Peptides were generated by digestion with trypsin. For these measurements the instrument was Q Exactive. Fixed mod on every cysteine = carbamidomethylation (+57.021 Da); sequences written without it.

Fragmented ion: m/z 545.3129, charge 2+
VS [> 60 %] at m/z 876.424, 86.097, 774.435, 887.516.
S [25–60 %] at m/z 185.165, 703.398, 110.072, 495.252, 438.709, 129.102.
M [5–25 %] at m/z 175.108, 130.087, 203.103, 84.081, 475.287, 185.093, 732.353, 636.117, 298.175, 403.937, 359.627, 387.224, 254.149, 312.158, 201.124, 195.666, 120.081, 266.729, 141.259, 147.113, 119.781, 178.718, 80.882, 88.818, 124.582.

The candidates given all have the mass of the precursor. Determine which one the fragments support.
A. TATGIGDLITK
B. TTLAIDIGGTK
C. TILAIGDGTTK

TTLAIDIGGTK, labeled B. Matched b and y ions stand at 1 for A, 7 for B and 1 for C.

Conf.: very strong
Fragment matches: Imm-L/I (86.10); y8 (774.44); y9 (887.52); y7 (703.40); y1-H2O (129.10); a2 (175.11); y1-NH3 (130.09); b2 (203.10); Imm-K-NH3 (84.08); y5 (475.29); b2-H2O (185.09); b3-H2O (298.18); b4 (387.22); y1 (147.11)